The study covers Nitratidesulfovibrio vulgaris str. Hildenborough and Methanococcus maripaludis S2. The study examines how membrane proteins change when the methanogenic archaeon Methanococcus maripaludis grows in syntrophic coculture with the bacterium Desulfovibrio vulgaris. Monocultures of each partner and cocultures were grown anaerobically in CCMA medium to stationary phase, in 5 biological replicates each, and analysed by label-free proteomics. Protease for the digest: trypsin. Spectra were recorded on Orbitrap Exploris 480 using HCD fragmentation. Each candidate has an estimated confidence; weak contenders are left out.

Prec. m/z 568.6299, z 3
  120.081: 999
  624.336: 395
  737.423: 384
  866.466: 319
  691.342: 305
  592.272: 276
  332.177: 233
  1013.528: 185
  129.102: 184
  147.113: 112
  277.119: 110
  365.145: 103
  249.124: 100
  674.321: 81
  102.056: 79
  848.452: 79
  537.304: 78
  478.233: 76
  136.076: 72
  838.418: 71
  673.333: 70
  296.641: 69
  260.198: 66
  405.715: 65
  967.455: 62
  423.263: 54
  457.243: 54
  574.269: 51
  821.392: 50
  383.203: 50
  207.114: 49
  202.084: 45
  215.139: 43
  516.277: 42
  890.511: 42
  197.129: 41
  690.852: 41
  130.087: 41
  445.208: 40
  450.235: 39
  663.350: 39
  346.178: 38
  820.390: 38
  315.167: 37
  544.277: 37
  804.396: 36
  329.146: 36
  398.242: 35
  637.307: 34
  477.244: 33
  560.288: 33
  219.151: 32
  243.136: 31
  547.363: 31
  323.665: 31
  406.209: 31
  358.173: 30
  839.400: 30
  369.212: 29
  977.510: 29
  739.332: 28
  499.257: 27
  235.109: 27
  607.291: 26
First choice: FSKNDVFELSNYLK (confidence 0.99)
Mods: none; Monoisotopic mass: 1702.8566 Da; Precursor error: +6.6 ppm; Intensity explained: 84%; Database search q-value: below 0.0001; Species: Methanococcus maripaludis; Neutral mass: 1702.868 Da; Order not fixed by the main ion series: F1-S2, K3-N4
Peak identities: 147.113: y1+; 260.198: y2+; 423.263: y3+; 537.304: y4+; 624.336: y5+; 737.423: y6+; 369.212: y6++; 866.466: y7+; 1013.528: y8+; 235.109: b2+; 477.244: b4+; 592.272: b5+; 296.641: b5++; 691.342: b6+; 346.178: b6++; 838.418: b7+; 967.455: b8+; 129.102: y1-H2O+; 130.087: y1-NH3+; 848.452: y7-H2O+; 574.269: b5-H2O+; 673.333: b6-H2O+; 674.321: b6-NH3+; 820.390: b7-H2O+; 821.392: b7-NH3+; 207.114: a2+; 663.350: a6+; 202.084: internal SN; 215.139: internal EL-CO; 243.136: internal EL; 249.124: internal FE-CO; 277.119: internal FE; 315.167: internal LSN; 329.146: internal NDV; 358.173: internal KND; 365.145: internal SNY; 445.208: internal SKND; 457.243: internal KNDV; 478.233: internal LSNY; 102.056: immonium E; 120.081: immonium F; 136.076: immonium Y